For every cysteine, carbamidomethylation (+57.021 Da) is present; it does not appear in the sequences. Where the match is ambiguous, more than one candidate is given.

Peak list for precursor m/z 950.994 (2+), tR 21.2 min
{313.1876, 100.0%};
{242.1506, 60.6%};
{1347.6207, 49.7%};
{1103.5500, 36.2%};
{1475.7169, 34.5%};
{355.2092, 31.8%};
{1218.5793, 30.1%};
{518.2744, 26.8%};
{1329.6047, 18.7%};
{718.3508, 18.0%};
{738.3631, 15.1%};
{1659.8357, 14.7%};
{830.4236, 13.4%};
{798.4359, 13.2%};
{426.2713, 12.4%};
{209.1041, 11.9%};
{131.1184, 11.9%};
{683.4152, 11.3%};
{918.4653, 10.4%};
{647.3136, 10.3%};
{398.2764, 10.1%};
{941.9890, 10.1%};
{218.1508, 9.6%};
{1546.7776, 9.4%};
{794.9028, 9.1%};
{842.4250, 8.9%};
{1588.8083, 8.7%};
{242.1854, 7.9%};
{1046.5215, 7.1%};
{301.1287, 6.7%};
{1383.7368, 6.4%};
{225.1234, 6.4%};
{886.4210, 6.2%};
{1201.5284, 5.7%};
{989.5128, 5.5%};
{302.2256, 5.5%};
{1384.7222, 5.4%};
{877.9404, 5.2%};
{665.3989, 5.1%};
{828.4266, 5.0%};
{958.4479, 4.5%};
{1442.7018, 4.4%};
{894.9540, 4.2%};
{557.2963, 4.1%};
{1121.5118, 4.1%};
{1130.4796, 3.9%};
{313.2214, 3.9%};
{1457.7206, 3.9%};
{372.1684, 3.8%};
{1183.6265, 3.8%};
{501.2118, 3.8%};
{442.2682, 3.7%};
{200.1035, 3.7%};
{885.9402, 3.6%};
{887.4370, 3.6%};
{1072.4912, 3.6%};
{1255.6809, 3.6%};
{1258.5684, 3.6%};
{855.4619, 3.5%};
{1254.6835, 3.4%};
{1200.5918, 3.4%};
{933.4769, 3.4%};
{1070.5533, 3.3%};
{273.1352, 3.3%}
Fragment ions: 313.1876 (b3), 242.1506 (b2), 1347.6207 (y13), 1103.5500 (y11), 1475.7169 (y14), 355.2092 (y3), 1218.5793 (y12), 518.2744 (y4), 1329.6047 (y13-18), 718.3508 (y6), 738.3631 (y14^2+), 1659.8357 (y16), 830.4236 (y16^2+), 798.4359 (b7), 426.2713 (b4), 209.1041 (HA internal), 683.4152 (b6), 918.4653 (y8), 647.3136 (y5), 398.2764 (a4), 941.9890 (precursor-18^2+), 218.1508 (y2), 1546.7776 (b15), 794.9028 (y15^2+), 842.4250 (b16^2+), 1588.8083 (y15), 242.1854 (LK internal), 1046.5215 (y10), 301.1287 (YH internal), 225.1234 (b2-17), 989.5128 (y9), 877.9404 (b17^2+), 665.3989 (b6-18), 313.2214 (ALK internal), 1457.7206 (y14-18), 372.1684 (YHA internal), 1183.6265 (b12), 501.2118 (AEYH internal), 442.2682 (ALKE internal), 200.1035 (QA internal), 885.9402 (y17-17^2+), 1255.6809 (b13 M+1), 855.4619 (b8), 1254.6835 (b13), 1070.5533 (b11), 273.1352 (YH-28 internal)
Candidates:
1. LQALKEDGGASLAEYHAK 0.99
Monoisotopic mass: 1899.9690 Da
Share of listed intensity explained: 88%
Precursor neutral mass: 1899.973 Da
Order taken from the database: L1-Q2

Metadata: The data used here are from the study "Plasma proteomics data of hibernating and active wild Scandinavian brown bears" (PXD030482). The material is from Ursus arctos arctos. Peptides were generated by digestion with trypsin. The mass spectrometer used was Q Exactive HF, with HCD as the fragmentation method.